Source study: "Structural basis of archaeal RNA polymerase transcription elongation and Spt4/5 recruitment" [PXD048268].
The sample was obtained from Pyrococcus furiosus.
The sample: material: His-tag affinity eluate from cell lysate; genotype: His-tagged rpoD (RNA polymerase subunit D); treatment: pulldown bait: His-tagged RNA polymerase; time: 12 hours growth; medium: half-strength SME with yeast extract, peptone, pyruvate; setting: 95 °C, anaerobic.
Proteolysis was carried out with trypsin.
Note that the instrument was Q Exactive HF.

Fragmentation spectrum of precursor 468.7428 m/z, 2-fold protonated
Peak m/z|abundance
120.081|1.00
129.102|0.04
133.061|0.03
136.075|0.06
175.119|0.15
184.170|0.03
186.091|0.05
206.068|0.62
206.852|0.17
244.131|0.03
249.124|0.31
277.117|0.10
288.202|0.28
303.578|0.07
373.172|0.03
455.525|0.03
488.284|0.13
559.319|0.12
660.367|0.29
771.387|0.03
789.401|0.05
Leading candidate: FETAAEIR [near certain]
Modifications: none
Precursor error: -0.2 ppm
Bonds covered: 6 of 7
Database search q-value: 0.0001
Taxon: Pyrococcus furiosus
Neutral mass: 935.471 Da
Fragment assignments:
y(1): 175.119
y(2): 288.202
y(4): 488.284
y(5): 559.319
y(6): 660.367
y(7): 789.401
b(2): 277.117
a(2): 249.124
internal TAA: 244.131
internal ETAA: 373.172
imm. F: 120.081